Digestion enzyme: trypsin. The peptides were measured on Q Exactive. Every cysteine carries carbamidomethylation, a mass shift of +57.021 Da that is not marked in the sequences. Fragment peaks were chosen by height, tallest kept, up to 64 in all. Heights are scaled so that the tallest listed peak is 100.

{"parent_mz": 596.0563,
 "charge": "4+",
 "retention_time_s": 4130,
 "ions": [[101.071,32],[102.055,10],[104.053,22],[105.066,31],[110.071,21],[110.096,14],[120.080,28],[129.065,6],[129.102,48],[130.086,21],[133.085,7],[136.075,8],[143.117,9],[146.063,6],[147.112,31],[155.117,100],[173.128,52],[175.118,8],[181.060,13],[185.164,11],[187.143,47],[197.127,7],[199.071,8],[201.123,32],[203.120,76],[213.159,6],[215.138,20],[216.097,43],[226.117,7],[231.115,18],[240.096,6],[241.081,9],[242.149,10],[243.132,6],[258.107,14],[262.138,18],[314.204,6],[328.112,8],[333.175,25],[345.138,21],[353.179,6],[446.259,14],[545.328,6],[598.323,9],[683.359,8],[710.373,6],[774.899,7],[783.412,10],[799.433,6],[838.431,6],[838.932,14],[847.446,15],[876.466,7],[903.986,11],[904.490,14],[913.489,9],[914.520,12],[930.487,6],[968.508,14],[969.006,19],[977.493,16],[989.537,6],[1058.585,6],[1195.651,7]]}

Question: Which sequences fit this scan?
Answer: VMSQEIQEQLHKQQEVIADK - 99%

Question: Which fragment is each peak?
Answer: a2 (203.12), y1-H2O (129.10), immonium Q (101.07), y1 (147.11), y3 (333.18), immonium M (104.05), immonium H (110.07), y1-NH3 (130.09), int. SQE (345.14), y16++ iso1 (969.01), b2 (231.12), y2 (262.14), y14++ (847.45), y16++ (968.51), y15++ iso1 (904.49), y14-NH3++ (838.93), y4 (446.26), y15++ (903.99), y13++ (783.41), immonium E (102.06), y10++ (598.32), y13-NH3++ (774.90), y5 (545.33), y9 (1058.59), y8 (930.49), y14-H2O++ (838.43)